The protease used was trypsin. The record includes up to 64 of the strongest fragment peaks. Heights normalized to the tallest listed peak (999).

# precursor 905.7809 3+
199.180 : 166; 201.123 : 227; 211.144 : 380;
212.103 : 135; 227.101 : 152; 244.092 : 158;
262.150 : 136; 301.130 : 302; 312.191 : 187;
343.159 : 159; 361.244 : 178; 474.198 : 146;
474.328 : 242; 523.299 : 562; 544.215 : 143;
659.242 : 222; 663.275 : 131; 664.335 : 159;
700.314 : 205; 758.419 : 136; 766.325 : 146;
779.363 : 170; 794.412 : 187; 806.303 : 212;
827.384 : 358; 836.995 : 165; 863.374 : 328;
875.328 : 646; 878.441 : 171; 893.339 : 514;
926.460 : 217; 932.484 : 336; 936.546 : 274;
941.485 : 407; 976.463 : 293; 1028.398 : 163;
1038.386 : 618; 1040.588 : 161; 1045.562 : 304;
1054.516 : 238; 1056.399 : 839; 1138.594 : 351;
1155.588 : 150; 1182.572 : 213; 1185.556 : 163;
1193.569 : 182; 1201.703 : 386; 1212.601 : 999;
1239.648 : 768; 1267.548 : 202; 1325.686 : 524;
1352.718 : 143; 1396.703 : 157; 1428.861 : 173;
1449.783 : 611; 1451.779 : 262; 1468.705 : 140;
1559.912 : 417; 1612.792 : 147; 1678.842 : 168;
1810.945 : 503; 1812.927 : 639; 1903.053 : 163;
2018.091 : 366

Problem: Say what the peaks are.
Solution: y(3) at 361.244, y(4) at 474.328, y(8) at 936.546, y(10) at 1138.594, y(11) at 1239.648, y(12) at 1352.718, y(13) at 1449.783, b(2) at 301.130, b(4) at 544.215, b(5) at 659.242, b(6) at 806.303, b(7) at 893.339, b(8) at 1056.399, b(7)-H2O at 875.328, b(8)-H2O at 1038.386, PIT internal at 312.191

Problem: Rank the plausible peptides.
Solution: YHNEDFSYPIPITSDGEYILTLK [secure]

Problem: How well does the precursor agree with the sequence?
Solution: The mass error is +3.4 ppm, as the calculated m/z is 905.7778.